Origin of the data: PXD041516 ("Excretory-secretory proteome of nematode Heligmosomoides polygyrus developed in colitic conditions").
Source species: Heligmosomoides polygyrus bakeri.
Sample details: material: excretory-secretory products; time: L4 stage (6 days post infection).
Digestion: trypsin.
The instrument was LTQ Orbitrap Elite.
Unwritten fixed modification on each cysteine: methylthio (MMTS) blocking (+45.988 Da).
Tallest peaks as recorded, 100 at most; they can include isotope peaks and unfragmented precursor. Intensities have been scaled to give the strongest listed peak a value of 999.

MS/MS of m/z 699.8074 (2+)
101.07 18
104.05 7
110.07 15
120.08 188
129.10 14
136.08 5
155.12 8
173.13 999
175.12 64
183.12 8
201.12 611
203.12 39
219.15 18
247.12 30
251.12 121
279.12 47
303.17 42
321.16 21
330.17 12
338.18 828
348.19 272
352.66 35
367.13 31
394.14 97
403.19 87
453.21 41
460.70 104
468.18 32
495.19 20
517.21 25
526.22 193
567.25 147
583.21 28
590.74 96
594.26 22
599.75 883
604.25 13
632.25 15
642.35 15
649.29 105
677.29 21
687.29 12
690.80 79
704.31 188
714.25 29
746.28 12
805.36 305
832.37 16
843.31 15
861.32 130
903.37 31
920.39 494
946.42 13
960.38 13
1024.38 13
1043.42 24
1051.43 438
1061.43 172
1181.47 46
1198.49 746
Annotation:
imm. M: 104.05
imm. H: 110.07
imm. F: 120.08
imm. Y: 136.08
a2: 173.13
y1: 175.12
b2: 201.12
FM-CO internal: 251.12
FM internal: 279.12
y2-NH3: 321.16
y2: 338.18
b3: 348.19
y5^2: 352.66
HND internal: 367.13
FMD internal: 394.14
y6^2: 403.19
y3: 453.21
y7^2: 460.70
DTHN internal: 468.18
FMDT internal: 495.19
y8-H2O^2: 517.21
y8^2: 526.22
y4: 567.25
y9-H2O^2: 590.74
b5: 594.26
y9^2: 599.75
y10^2: 649.29
b6-H2O: 677.29
y5-NH3: 687.29
precursor-H2O^2: 690.80
y5: 704.31
y6: 805.36
b7: 832.37
y7-NH3: 903.37
y7: 920.39
b8: 946.42
b9-H2O: 1043.42
y8: 1051.43
b9: 1061.43
y9-NH3: 1181.47
y9: 1198.49
Peptide call: TVFMDTHNDYR (prob. 0.99)
Elemental formula: C60H87N17O20S
Matched intensity: 94%
Backbone bonds with an ion: 10 of 10
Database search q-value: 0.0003
Precursor neutral mass: 1397.600 Da
Residues the ladder does not order: none